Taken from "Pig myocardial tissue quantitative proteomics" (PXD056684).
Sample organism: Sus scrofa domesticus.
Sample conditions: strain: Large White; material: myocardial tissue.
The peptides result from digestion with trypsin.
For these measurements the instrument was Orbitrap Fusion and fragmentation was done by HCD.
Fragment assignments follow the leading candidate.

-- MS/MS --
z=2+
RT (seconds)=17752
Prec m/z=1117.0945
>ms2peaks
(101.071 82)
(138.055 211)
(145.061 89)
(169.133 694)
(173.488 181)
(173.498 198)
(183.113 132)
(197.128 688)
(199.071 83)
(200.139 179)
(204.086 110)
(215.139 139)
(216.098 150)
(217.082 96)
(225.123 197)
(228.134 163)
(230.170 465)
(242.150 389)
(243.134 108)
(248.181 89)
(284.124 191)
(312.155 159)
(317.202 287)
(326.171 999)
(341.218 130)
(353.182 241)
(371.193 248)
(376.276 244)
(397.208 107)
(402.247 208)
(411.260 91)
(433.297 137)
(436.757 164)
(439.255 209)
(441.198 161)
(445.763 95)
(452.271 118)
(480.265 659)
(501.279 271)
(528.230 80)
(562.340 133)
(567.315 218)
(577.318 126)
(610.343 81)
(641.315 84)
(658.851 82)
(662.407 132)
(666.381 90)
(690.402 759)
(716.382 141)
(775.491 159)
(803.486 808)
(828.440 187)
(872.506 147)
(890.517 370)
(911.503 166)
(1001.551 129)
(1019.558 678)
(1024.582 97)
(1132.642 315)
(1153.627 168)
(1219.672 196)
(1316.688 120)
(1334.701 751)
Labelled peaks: 317.202 b1 +[TMT6plex]-S, 480.265 b2 +Y, 577.318 b3 +P, 690.402 b4 +L, 803.486 b5 +L, 890.517 b6 +S, 1019.558 b7 +E, 1132.642 b8 +L, 1219.672 b9 +S, 1334.701 b10 +D, 145.061 y2-H2O, 216.098 y3-H2O, 872.506 b6-H2O, 1001.551 b7-H2O, 1316.688 b10-H2O, 452.271 a2, 662.407 a4, 775.491 a5, 228.134 int VAG, 312.155 int DPV, 326.171 int PVE, 341.218 int LQV, 353.182 int ELQ-H2O, 371.193 int ELQ, 411.260 int PLLS, 439.255 int PVEL, 441.198 int DPVE, 567.315 int PVELQ, 666.381 int PVELQV, 101.071 imm. Q, 230.170 cleaved tag
Proposed peptides:
* [TMT6plex]-SYPLLSELSDPVELQVAGS	very high
Formula: C97[13C]4H162N21[15N]O34
Monoisotopic mass: 2232.1728 Da
Error: +0.7 ppm
Matched intensity: 60%
Precursor neutral mass: 2232.174 Da
Residues the ladder does not order: P11-S19